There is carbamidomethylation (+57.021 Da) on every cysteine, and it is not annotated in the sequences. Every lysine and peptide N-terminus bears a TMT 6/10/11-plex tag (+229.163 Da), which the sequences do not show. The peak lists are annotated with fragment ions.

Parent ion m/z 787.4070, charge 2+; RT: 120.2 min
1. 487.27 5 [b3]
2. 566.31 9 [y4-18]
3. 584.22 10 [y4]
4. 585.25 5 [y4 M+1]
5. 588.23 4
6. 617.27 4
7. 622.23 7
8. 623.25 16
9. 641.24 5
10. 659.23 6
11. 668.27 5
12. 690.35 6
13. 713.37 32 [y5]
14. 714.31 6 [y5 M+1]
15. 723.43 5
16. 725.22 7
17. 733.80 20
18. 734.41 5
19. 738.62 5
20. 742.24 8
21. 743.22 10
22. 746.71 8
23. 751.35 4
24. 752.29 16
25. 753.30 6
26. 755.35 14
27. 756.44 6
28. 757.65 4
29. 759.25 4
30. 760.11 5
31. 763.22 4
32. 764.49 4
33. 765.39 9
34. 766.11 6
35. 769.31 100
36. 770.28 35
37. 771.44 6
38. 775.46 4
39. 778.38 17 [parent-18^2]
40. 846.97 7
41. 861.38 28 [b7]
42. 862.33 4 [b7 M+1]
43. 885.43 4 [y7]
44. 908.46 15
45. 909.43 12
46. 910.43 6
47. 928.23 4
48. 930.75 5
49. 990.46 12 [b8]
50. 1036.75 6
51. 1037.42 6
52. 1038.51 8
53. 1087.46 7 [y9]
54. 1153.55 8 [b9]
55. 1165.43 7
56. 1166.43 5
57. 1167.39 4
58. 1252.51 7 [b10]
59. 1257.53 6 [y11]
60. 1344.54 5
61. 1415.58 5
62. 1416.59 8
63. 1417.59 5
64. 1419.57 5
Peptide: SGLTTGDEYVFR, probability 0.99
Modifications: only the fixed ones
Elemental formula: C67[13C]4H109N16[15N]O23
Calculated mass: 1572.7987 Da
Precursor mass error: +0.5 ppm
Intensity explained: 26%
Cleavages seen: 7 of 11
Taxon: Mus musculus
Precursor neutral mass: 1572.799 Da
Specificity: one end was not made by the enzyme

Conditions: Organism of origin: Mus musculus. Enzymatic digestion was performed using trypsin. The instrument was Orbitrap Fusion Lumos, and the fragmentation method was CID. Fragments were measured at unit resolution, so match them within 0.5 m/z.